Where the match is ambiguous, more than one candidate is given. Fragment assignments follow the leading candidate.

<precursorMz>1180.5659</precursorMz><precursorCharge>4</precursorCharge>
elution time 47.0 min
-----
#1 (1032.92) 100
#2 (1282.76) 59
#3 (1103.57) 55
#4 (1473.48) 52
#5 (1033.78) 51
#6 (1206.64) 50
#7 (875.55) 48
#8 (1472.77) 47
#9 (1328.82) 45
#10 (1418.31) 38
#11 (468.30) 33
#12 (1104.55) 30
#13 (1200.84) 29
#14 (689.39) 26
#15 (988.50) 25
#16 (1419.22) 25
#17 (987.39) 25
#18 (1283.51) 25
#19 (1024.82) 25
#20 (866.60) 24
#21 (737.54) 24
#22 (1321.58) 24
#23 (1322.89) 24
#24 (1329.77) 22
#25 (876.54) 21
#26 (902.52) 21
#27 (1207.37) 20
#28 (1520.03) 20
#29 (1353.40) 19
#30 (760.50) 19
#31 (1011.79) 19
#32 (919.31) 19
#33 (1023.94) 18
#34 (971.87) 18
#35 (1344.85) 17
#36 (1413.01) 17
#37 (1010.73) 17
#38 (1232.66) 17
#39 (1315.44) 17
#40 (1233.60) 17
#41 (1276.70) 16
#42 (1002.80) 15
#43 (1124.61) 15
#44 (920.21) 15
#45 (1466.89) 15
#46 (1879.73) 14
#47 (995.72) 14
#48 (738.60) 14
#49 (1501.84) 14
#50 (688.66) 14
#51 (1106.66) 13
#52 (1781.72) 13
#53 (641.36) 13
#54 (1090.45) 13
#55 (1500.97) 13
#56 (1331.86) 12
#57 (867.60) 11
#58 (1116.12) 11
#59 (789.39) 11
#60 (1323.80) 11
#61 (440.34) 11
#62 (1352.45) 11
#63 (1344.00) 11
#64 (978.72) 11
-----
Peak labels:
737.54	y7
866.60	y8
995.72	y9
1124.61	y10
789.39	y21³⁺
971.87	y26³⁺
1282.76	y36³⁺
760.50	b3
875.55	b4
988.50	b5
1103.57	b6
1232.66	b7
1206.64	b20²⁺
1328.82	b22²⁺
1106.66	y10-H2O
440.34	a1
468.30	y4 or b1
1418.31	y39³⁺ or b36³⁺
738.60	y7 13C
867.60	y8 13C
876.54	b4 13C
1104.55	b6 13C
Leading candidate: [+304.2054]-YYEDLDEGSSASSVAHPLEGEDARPTPTC[+57.0215]REEEAVVPVPR
Estimated confidence: 0.90
PTMs: an iTRAQ 8-plex tag on the N-terminus and carbamidomethylation on C29
Chemical formula: C194[13C]7H312N55[15N]O73S
Precursor error: -0.1 ppm
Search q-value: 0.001
Order taken from the database: Y1-E3, G8-V14, A15-E19, E21-D22, A23-R30, A34-R40

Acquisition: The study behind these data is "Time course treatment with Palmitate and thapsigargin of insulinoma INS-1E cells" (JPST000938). Sample source (organism): Rattus rattus. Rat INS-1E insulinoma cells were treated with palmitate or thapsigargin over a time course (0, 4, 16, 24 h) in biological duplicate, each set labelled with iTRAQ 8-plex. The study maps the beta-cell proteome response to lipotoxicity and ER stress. Recorded for this sample: material: INS-1E insulinoma cells; strain: INS-1E. The digestion used trypsin. The measurements used LTQ Orbitrap Velos as the mass spectrometer and CID for fragmentation. Expect fragment mass errors of up to 0.5 m/z.